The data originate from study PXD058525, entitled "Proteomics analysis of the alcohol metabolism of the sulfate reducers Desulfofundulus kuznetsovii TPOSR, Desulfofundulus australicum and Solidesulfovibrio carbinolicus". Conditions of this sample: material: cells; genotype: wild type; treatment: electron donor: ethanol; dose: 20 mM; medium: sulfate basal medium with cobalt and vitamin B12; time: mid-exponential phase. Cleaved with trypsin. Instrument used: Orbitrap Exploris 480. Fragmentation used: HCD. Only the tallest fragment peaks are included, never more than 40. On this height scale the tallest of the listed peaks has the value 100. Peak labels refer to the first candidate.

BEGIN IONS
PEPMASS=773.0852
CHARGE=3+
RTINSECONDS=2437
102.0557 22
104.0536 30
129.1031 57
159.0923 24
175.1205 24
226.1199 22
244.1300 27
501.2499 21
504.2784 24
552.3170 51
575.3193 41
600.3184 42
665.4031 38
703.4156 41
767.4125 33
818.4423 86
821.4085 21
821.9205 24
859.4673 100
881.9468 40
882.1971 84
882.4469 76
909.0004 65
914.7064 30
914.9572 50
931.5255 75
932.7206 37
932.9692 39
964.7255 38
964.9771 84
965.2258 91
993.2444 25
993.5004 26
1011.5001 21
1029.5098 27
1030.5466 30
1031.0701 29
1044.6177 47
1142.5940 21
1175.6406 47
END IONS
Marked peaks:
mz,ion
175.1205,y1 +R
504.2784,y4 +SLE
575.3193,y5 +A
703.4156,y6 +K
818.4423,y7 +D
931.5255,y8 +L
1044.6177,y9 +L
859.4673,y16++
909.0004,y17++ +V
501.2499,b4
600.3184,b5 +V
1029.5098,b10
1142.5940,b11 +I
244.1300,y4-NH3++
1011.5001,b10-H2O
767.4125,prec-NH3+++
102.0557,E immonium
104.0536,M immonium
159.0923,W immonium
Call: WADKVGGDISIMLLDKASLER
Chance of being right: 0.99
Mods: none
Error: +8.2 ppm
Explained intensity: 45%
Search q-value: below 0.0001
From protein: Adenylyl-sulfate reductase subunit alpha (aprA, A0A4P6HRV0)
Location: 46-66